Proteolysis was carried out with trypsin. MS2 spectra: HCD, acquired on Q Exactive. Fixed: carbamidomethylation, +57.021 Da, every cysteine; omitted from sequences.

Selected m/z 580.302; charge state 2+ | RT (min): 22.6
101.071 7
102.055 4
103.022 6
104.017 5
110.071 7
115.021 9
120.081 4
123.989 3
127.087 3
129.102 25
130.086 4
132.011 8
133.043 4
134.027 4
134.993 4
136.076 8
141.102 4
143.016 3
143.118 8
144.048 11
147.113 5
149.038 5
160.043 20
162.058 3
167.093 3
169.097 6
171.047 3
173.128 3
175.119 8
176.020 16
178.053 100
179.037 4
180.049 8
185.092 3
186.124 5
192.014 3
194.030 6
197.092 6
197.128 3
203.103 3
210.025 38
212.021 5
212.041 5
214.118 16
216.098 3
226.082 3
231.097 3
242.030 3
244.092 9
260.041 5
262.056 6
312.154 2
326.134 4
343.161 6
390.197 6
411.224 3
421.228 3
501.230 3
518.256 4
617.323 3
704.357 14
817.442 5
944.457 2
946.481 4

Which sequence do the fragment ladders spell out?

Precursor m/z 580.302 at 2+ works out to 1158.589 Da neutral mass.

y series, C-terminal end first, starting from the mass of water plus a proton (19.018):
y1 147.113: +128.095 = K
y3 390.197: +243.084 = a gap that could be D + Q, or E + N, or G + W
y4 518.256: +128.059 = Q
y5 617.323: +99.067 = V
y6 704.357: +87.034 = S
y7 817.442: +113.085 = L/I
y8 946.481: +129.039 = E
Remaining mass between the last y ion and MH+: 213.12 = a gap that could be G + R, or N + V

Start at 1.007 (a proton) and follow the b series from the N-terminus:
b2 214.118: +213.111 = a gap that could be G + R, or N + V
b3 343.161: +129.043 = E

These steps get as far as <213.111>ELSVQ<243.084>K, leaving the gaps open. Mass does not tell L from I, so L stands for either.

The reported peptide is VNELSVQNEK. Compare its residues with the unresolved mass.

VN weighs 213.111, for the gap of 213.111.
NE weighs 243.086, for the gap of 243.084.
Whole peptide: calculated 1158.588 Da, measured 1158.589.

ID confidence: 99%
Peak assignments: 101.071 Imm-Q; 102.055 Imm-E; 129.102 y(1)-H2O+; 130.086 y(1)-NH3+; 147.113 y(1)+; 186.124 a(2)+; 197.092 b(2)-NH3+; 214.118 b(2)+; 326.134 b(3)-NH3+; 343.161 b(3)+; 390.197 y(3)+; 501.230 y(4)-NH3+; 518.256 y(4)+; 617.323 y(5)+; 704.357 y(6)+; 817.442 y(7)+; 946.481 y(8)+